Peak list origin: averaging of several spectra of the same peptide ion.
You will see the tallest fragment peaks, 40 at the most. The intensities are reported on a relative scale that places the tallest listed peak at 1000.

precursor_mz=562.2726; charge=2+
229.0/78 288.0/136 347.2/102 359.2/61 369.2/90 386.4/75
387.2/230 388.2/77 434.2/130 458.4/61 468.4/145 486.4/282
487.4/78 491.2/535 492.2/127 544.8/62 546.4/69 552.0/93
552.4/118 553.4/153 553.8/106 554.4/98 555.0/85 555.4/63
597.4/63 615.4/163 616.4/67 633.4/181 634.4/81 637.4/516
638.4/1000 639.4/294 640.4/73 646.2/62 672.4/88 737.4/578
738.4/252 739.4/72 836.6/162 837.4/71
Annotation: y3 at 347.2; a4 at 359.2; b4-H2O at 369.2; b4 at 387.2; b4+i at 388.2; y4 at 434.2; b5 at 486.4; b5+i at 487.4; y5 at 491.2; y5+i at 492.2; precursor-H2O²⁺ at 553.4; b6-H2O at 615.4; b6-H2O+i at 616.4; b6 at 633.4; b6+i at 634.4; y6 at 638.4; y6+i at 639.4; b7-H2O at 672.4; y7 at 737.4; y7+i at 738.4; y8 at 836.6; y8+i at 837.4
Candidate peptides:
1. TGEVVFGSGDR	0.99
Modified residues: none
Elemental formula: C47H74N14O18
Monoisotopic mass: 1122.5306 Da
Matched intensity: 71%
Order taken from the database: T1-E3, G9-R11

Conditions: Sample origin: Danio rerio. Fragmented by CID. Fragments were measured at unit resolution, so match them within 0.5 m/z.